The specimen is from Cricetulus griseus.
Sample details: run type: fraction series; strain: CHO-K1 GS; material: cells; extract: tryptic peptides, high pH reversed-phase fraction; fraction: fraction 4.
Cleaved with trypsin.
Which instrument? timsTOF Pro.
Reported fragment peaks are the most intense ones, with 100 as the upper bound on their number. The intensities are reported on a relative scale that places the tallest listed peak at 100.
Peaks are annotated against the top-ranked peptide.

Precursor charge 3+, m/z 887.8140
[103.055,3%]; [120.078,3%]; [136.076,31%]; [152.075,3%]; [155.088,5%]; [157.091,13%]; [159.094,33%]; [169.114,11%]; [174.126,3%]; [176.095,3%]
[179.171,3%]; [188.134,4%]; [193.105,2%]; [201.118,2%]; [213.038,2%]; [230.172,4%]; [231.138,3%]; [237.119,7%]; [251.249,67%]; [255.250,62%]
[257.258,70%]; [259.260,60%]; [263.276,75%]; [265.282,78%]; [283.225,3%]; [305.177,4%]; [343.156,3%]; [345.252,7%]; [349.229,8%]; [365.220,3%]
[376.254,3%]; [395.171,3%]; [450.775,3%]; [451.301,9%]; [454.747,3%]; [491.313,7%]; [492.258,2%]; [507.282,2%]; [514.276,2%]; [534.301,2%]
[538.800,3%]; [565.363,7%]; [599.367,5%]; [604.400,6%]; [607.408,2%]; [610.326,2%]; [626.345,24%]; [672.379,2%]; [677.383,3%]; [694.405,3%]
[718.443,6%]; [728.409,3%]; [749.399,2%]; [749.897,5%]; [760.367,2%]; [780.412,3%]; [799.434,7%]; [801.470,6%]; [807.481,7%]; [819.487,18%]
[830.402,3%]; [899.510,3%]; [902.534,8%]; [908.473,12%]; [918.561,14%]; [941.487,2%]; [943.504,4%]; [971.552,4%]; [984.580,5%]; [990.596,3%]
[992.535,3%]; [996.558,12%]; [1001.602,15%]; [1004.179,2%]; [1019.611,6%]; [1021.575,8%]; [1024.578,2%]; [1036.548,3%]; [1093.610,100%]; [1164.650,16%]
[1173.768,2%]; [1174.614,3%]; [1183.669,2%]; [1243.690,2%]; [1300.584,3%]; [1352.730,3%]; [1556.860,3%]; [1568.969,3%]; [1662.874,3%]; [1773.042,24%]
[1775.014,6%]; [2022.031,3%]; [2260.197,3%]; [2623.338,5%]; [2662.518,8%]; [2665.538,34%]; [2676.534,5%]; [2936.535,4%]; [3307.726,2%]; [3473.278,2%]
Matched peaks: 672.379: y6 | 899.510: y8 +VQ | 996.558: y9 +P | 1093.610: y10 +P | 1164.650: y11 +A | 491.313: b2 +[TMTpro]-VS | 604.400: b3 +I | 718.443: b4 +N | 819.487: b5 +T | 918.561: b6 +V | 1019.611: b7 +T | 538.800: y10-NH3++ | 801.470: b5-H2O | 1001.602: b7-H2O | 365.220: internal-APPV | 136.076: imm Y | 159.094: imm W
Proposed sequence: [TMTpro]-VSINTVTYEWAPPVQNQALAR, 0.99
Formula: C114[13C]7H190N30[15N]2O35
Calculated monoisotopic mass: 2660.4247 Da
Matched intensity: 26%
Bonds covered: 11 of 20
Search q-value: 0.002
From protein: Testin (Tes, A0A9J7KEE1)
Species: Cricetulus griseus
Measured neutral mass: 2660.420 Da
Stretches of unproven order: V1-S2, Y8-W10, V14-Q15, N16-R21